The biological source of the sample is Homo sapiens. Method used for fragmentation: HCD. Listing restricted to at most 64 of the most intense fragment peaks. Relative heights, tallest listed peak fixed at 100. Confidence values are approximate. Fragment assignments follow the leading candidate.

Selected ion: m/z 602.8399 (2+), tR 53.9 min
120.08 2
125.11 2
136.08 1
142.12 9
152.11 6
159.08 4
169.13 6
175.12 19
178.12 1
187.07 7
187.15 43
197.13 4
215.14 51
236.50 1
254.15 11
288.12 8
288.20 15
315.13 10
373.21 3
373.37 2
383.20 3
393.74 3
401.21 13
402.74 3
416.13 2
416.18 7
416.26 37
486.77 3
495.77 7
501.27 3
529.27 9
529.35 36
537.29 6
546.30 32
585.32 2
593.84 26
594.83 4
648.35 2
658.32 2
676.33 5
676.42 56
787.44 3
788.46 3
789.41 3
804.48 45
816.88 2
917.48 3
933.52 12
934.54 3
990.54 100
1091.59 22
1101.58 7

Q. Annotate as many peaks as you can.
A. y1 175.12 | y2 288.20 | y3 416.26 | y4 529.35 | y5 676.42 | y6 804.48 | y6^2 402.74 | y7 933.52 | y8 990.54 | y8^2 495.77 | y9 1091.59 | y9^2 546.30 | b2 215.14 | b4 401.21 | b6 676.33 | b7 789.41 | b8 917.48 | y8-H2O^2 486.77 | y9-H2O^2 537.29 | b2-H2O 197.13 | b3-H2O 254.15 | b4-H2O 383.20 | b6-H2O 658.32 | a2 187.15 | a4 373.21 | p-H2O^2 593.84 | internal-TG 159.08 | internal-GE 187.07 | internal-TGE 288.12 | internal-GEQ 315.13 | internal-TGEQ 416.18 | imm F 120.08

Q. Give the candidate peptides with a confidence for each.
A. {"LTGEQFIQLR": "99%"}

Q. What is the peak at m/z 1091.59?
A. The peak at m/z 1091.59 is y9: the last 9 residues (TGEQFIQLR), charge 1+.

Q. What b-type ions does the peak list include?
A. b2, b4, b6, b7 and b8.

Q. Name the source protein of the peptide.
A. Pre-mRNA-processing factor 39 (PRPF39, Q86UA1), residues 260 to 269.

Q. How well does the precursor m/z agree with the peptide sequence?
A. m/z calculated: 602.8379. Resulting error: +3.4 ppm.